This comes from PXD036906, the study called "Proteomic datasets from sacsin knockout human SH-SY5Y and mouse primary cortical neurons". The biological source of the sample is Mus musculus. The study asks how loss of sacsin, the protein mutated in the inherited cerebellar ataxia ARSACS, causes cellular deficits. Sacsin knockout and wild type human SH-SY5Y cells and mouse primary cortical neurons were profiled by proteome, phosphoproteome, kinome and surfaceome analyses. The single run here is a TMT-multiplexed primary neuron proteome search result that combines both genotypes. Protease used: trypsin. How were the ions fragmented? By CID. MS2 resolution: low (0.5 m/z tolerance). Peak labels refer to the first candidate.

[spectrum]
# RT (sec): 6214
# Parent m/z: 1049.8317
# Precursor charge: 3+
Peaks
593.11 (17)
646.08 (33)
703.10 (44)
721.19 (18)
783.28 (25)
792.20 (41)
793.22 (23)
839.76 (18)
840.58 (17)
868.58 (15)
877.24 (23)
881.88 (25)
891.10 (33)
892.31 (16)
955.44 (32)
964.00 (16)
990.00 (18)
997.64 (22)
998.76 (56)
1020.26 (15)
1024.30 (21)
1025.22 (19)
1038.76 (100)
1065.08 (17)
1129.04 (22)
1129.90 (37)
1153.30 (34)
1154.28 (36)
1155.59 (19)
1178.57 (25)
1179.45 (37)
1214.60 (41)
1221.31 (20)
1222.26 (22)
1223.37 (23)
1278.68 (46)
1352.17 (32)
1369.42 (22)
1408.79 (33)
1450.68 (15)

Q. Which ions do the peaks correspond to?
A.
593.11,y5
721.19,y6
792.20,y7
891.10,y8
1020.26,y9
1221.31,y11
997.64,y17 2+
877.24,b6
1024.30,b7
1153.30,b8
646.08,b9 2+
839.76,b12 2+
964.00,b14 2+
1129.04,b17 2+
1178.57,b18 2+
783.28,y14-H2O 2+ or b11 2+
793.22,y7 isotope

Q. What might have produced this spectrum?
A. (tmt)-GEAYNLFEHNC(cam)NTFSNEVAQFLTGR
Posterior probability: 0.99

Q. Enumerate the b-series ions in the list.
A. b6, b7, b8, b9, b12, b14, b17 and b18.

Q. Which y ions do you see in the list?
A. y5, y6, y7, y8, y9, y11 and y17.

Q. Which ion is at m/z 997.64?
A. Identity of m/z 997.64: y17 2+ - the last 17 residues (HNCNTFSNEVAQFLTGR), charge 2+.

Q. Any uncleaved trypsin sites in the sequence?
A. Zero.